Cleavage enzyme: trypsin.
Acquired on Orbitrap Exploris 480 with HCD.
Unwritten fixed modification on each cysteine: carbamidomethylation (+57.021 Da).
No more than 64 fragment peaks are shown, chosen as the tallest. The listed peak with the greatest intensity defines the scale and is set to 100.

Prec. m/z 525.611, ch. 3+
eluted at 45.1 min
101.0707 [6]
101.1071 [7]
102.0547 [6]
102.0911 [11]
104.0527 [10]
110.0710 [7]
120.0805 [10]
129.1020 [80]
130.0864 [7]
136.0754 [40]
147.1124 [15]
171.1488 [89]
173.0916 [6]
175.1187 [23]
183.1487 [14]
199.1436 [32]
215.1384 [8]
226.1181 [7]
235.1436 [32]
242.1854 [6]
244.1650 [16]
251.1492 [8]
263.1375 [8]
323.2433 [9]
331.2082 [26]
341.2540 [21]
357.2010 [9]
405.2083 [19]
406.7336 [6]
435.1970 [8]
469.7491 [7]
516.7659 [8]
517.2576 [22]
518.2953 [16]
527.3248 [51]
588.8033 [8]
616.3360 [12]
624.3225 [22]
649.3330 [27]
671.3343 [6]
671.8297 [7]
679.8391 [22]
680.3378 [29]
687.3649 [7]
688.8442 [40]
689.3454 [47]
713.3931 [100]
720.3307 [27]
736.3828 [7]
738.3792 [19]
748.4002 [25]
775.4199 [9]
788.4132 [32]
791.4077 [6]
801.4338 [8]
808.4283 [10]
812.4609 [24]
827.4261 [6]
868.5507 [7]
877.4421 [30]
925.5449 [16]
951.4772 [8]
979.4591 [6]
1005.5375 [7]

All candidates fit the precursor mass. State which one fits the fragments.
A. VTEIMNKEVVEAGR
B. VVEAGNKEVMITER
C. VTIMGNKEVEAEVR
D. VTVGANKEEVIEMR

B, i.e. VVEAGNKEVMITER.

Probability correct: 99%
Labelled peaks:
imm(K)	101.11
imm(E)	102.05
imm(M)	104.05
a(2)	171.15
y(1)	175.12
b(2)	199.14
y(3)	405.21
y(4)	518.30
y(10)²⁺	588.80
y(11)²⁺	624.32
y(5)	649.33
y(12)-H2O²⁺	679.84
y(12)-H2O²⁺ 13C	680.34
y(12)²⁺	688.84
y(12)²⁺ 13C	689.35
y(13)²⁺	738.38
y(6)	748.40
b(8)	827.43
y(7)	877.44
y(8)	1005.54
Likely co-fragmented peptide: RYDLGDVGR/2 at m/z 525.77, with y(3) 331.21, b(3) 435.20, y(6) 616.34, b(6) 720.33